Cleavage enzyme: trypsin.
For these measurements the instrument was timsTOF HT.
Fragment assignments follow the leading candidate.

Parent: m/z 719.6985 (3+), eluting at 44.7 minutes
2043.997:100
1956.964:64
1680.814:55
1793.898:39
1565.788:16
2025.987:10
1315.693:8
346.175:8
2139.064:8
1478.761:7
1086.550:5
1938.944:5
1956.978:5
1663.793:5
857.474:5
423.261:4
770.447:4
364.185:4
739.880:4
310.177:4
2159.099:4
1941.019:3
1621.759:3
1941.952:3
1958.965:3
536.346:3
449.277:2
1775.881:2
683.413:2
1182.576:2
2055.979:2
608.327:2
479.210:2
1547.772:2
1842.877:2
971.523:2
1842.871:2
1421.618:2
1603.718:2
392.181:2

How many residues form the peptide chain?
Length: 18 residues.

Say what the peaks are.
y2 at 310.177, b3-18 at 346.175, b3 at 364.185, int(YLD) at 392.181, y3 at 423.261, y4 at 536.346, y5 at 683.413, y12(2+) at 739.880, y6 at 770.447, y7 at 857.474, y8 at 971.523, y9 at 1086.550, y11 at 1315.693, y12 at 1478.761, y13-18 at 1547.772, y13 at 1565.788, b14-18 at 1603.718, y14-17 at 1663.793, y14 at 1680.814, y15-18 at 1775.881, y15 at 1793.898, y16-18 at 1938.944, y16 at 1956.964, y17-18 at 2025.987, y17 at 2043.997

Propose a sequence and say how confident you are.
#1 ISYLDSYTKDNSSFILYK | confident, 99%

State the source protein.
T9SS C-terminal target domain-containing protein (D1631_16415, A0A3M7TIM7), residues 142 to 159 (shared; other genes: 1).

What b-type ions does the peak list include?
b3.